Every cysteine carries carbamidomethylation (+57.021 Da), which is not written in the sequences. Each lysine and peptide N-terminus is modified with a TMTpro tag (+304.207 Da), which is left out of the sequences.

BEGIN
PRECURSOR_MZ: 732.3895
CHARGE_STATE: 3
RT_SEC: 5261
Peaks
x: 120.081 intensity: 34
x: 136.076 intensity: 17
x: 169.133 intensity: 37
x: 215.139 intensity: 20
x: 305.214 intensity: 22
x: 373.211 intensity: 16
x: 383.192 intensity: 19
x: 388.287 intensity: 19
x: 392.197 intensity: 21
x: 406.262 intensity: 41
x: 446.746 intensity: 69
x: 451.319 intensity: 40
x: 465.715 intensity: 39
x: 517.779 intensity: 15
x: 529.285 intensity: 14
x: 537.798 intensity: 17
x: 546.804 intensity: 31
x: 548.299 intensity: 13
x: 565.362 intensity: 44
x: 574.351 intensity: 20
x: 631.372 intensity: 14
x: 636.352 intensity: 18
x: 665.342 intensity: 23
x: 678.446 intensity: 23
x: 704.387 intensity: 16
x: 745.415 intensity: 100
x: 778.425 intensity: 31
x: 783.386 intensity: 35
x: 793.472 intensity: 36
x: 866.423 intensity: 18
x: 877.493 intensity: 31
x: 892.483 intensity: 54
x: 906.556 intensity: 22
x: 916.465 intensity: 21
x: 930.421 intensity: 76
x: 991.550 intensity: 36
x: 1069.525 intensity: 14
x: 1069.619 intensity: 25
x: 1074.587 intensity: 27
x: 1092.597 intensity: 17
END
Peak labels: 451.32 (y(1)) | 565.36 (y(2)) | 678.45 (y(3)) | 793.47 (y(4)) | 906.56 (y(5)) | 1069.62 (y(6)) | 406.26 (b(1)) | 636.35 (b(3)) | 783.39 (b(4)) | 930.42 (b(5)) | 866.42 (b(5)-CH4SO) | 136.08 (Y immonium) | 305.21 (intact tag)
Candidate: TTEM(+15.99)M(+15.99)PVYLDLNK, probability 99%
Modified residues: oxidation on M4 and oxidation on M5; Molecular formula: C84[13C]14H161N17[15N]4O30S2; Matched intensity: 35%; Bond coverage: 10 of 12; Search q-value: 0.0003; Protein: E3 ISG15--protein ligase HERC5 (HERC5, Q9UII4); Residues: 435-447; Order not fixed by the main ion series: T2-E3, P6-V7

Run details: Sample organism: Homo sapiens. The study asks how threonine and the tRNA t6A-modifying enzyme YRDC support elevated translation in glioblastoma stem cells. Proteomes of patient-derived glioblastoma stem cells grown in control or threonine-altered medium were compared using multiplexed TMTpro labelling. Recorded for this sample: strain: GSC456; material: glioblastoma stem cells; health: glioblastoma; fraction: 04. Digestion was done with trypsin. Run on Orbitrap Fusion Lumos, fragmented with HCD.